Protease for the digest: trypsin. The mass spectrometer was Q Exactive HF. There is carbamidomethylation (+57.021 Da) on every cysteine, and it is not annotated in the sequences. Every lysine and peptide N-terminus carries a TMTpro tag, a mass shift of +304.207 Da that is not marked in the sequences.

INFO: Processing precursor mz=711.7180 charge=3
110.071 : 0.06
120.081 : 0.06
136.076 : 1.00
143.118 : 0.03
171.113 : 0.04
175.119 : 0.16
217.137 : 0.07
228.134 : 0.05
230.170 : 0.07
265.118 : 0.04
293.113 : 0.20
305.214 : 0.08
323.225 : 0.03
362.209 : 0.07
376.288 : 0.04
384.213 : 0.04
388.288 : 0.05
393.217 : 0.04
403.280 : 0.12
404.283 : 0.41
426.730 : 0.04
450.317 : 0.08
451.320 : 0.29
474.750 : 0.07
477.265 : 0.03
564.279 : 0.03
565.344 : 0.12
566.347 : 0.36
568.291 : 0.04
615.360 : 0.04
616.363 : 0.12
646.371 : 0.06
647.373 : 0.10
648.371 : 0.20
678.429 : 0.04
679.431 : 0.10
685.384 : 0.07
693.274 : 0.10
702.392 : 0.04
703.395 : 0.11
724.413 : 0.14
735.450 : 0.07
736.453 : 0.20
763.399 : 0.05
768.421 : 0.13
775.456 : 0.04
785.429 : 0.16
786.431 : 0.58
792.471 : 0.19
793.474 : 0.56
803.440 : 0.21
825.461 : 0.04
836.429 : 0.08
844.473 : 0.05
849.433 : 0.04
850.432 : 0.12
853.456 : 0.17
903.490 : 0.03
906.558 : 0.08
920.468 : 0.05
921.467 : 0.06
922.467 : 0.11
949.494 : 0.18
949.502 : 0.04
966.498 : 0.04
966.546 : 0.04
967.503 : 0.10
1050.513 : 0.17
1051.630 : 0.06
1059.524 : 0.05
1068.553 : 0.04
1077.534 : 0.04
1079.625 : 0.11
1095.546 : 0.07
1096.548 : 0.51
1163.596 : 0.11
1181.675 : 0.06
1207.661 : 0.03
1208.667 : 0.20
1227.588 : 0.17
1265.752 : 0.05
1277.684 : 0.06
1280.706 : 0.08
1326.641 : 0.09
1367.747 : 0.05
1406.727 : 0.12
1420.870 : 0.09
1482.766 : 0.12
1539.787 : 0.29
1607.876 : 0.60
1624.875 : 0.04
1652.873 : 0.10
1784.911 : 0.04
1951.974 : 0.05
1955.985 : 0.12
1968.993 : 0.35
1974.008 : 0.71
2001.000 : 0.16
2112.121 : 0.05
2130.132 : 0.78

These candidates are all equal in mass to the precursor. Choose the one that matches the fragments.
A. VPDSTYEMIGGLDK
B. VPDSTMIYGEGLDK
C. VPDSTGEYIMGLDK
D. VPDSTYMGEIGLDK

Choice A, VPDSTYEMIGGLDK. Counting the matched b and y ions gives 12 for A, 7 for B, 7 for C and 8 for D.

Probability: 99%
Fragment matches: Imm-Y = 136.08; int. IGG = 228.13; intact tag = 305.21; a_1 = 376.29; b_1 = 404.28; y_1 = 451.32; y_2 = 566.35; b_3 = 616.36; y_3 = 679.43; b_4-H2O = 685.38; int. PDSTYE = 693.27; b_4 = 703.40; y_4 = 736.45; y_5-H2O = 775.46; b_5-H2O = 786.43; y_5 = 793.47; y_6 = 906.56; b_6-H2O = 949.49; b_6 = 967.50; a_7 = 1068.55; b_7 = 1096.55; b_8 = 1227.59